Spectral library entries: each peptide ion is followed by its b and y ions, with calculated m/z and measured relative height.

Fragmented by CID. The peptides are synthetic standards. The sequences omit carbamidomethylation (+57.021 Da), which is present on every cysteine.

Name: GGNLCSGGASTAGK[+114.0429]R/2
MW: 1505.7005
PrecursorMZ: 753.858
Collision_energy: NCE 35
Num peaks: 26
229.093 5 b3
342.177 19 b4
417.257 5 y2
474.278 46 y3
502.208 16 b5
503.257 5 y10++
545.315 35 y4
583.273 33 y11++
589.240 7 b6
639.815 36 y12++
646.363 39 y5
696.836 59 y13++
703.283 12 b8
725.347 14 y14++
733.395 71 y6
774.320 6 b9
804.432 22 y7
861.352 25 b10
918.475 64 y9
962.400 5 b11
1005.507 100 y10
1033.437 7 b12
1090.458 2 b13
1165.538 40 y11
1278.622 3 y12
1332.596 14 b14

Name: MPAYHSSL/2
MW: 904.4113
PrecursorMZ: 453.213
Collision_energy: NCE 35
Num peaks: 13
219.134 5 y2
229.101 5 b2
300.138 5 b3
306.166 4 y3
339.166 4 y6++
344.150 2 b6++
387.693 100 y7++
443.225 8 y4
600.260 8 b5
606.288 5 y5
677.325 23 y6
687.292 5 b6
774.324 64 b7

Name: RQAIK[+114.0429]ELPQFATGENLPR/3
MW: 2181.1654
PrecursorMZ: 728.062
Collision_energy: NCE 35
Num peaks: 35
272.172 10 y2
285.167 2 b2
356.204 7 b3
385.256 3 y3
420.738 3 b6++
429.227 1 y8++
469.288 36 b4
477.280 15 b7++
499.299 11 y4
502.762 1 y9++
525.806 7 b8++
566.791 3 y10++
589.836 19 b9++
615.317 100 y11++
628.341 9 y5
663.370 29 b10++
671.859 9 y12++
685.363 47 y6
698.888 30 b11++
711.426 12 b5
749.412 20 b12++
777.923 9 b13++
786.410 43 y7
840.469 14 b6
842.444 8 b14++
857.448 40 y8
899.466 4 b15++
913.992 3 y15++
953.553 71 b7
956.008 26 b16++
1004.516 36 y9
1013.539 1 y17++
1132.575 4 y10
1178.664 2 b9
1229.627 25 y11

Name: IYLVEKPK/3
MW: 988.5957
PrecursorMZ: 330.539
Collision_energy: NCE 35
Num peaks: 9
244.166 1 y2
277.155 11 b2
300.689 1 y5++
357.231 19 y6++
372.261 2 y3
390.239 1 b3
438.763 100 y7++
501.303 7 y4
600.372 10 y5

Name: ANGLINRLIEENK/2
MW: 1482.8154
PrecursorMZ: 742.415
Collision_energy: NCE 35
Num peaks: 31
243.109 17 b3
261.156 27 y2
356.193 7 b4
370.214 7 b7++
373.208 17 y6++
390.198 20 y3
426.756 7 b8++
451.259 7 y7++
469.277 7 b5
483.298 27 b9++
508.280 7 y8++
519.241 40 y4
547.819 13 b10++
564.822 10 y9++
583.320 10 b6
612.341 20 b11++
621.364 37 y10++
632.325 17 y5
649.875 17 y11++
669.362 33 b12++
706.896 27 y12++
852.505 27 b8
901.510 10 y7
965.589 100 b9
1015.553 17 y8
1094.632 70 b10
1128.637 20 y9
1223.674 83 b11
1241.721 17 y10
1298.743 3 y11
1337.717 40 b12

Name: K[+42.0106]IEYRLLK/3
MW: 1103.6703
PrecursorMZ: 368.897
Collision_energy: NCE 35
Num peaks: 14
142.602 6 b2++
147.113 9 y1
260.197 2 y2
265.195 2 y4++
284.197 20 b2
346.726 73 y5++
411.248 100 y6++
413.239 19 b3
423.248 19 b6++
467.790 45 y7++
479.790 5 b7++
692.445 3 y5
732.404 3 b5
845.488 8 b6

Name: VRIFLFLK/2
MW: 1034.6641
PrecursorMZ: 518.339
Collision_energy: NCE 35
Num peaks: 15
147.113 4 y1
256.177 4 b2
260.197 15 y2
315.210 2 b5++
369.261 2 b3
388.745 4 b6++
390.755 1 y6++
407.265 12 y3
445.287 2 b7++
468.805 2 y7++
629.413 28 b5
667.418 4 y5
776.482 94 b6
780.502 12 y6
889.566 100 b7

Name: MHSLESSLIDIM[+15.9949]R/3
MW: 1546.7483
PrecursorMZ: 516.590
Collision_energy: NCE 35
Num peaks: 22
175.119 3 y1
275.636 4 y4++
322.154 10 y2
332.178 38 y5++
386.668 5 b7++
388.720 13 y6++
432.236 3 y7++
435.238 27 y3
443.210 50 b8++
475.752 4 y8++
499.752 66 b9++
550.265 100 y4
557.266 19 b10++
598.265 4 b5
613.808 12 b11++
663.349 93 y5
685.297 4 b6
687.326 11 b12++
772.329 16 b7
776.433 5 y6
885.413 39 b8
1113.525 2 b10

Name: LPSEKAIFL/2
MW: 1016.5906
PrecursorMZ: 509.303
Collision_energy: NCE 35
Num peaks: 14
211.144 9 b2
279.170 18 y2
404.234 1 y7++
427.219 2 b4
443.755 18 b8++
452.761 100 y8++
555.314 2 b5
591.386 2 y5
626.351 4 b6
720.429 2 y6
739.435 22 b7
807.461 24 y7
886.503 12 b8
904.514 7 y8

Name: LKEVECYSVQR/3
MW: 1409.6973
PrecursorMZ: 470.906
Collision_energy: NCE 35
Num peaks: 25
175.119 4 y1
201.627 4 y3++
242.186 9 b2
245.143 10 y4++
300.174 3 b5++
303.178 33 y2
326.674 13 y5++
371.229 6 b3
380.189 28 b6++
402.246 61 y3
406.690 23 y6++
461.721 33 b7++
489.278 100 y4
505.237 31 b8++
520.745 2 y8++
554.771 4 b9++
585.266 12 y9++
599.340 18 b5
618.800 4 b10++
649.314 12 y10++
652.341 34 y5
759.371 18 b6
812.372 4 y6
922.434 8 b7
1009.466 3 b8

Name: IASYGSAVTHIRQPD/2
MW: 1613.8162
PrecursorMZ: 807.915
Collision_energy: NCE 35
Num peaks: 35
231.098 1 y2
272.160 2 b3
359.156 3 y3
433.728 2 y7++
483.262 2 y8++
492.245 2 b5
494.248 1 b10++
515.257 55 y4
518.780 4 y9++
550.790 2 b11++
562.296 5 y10++
579.277 2 b6
590.807 9 y11++
628.341 43 y5
628.841 14 b12++
650.314 12 b7
672.339 22 y12++
692.870 100 b13++
715.855 53 y13++
741.397 24 b14++
749.383 13 b8
751.373 17 y14++
765.400 38 y6
850.430 4 b9
866.448 70 y7
965.516 27 y8
987.489 21 b10
1036.553 15 y9
1100.573 39 b11
1123.585 10 y10
1180.607 24 y11
1256.675 15 b12
1343.670 2 y12
1384.733 11 b13
1430.702 3 y13

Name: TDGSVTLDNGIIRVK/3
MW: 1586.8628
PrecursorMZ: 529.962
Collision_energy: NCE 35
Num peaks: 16
217.082 9 b2
314.729 2 y5++
343.240 5 y6++
361.135 1 b4
400.261 4 y7++
457.775 3 y8++
460.204 2 b5
514.317 7 y9++
515.366 2 y4
564.840 34 y10++
614.375 27 y11++
657.891 9 y12++
671.852 3 b13++
685.472 2 y6
686.401 100 y13++
743.915 13 y14++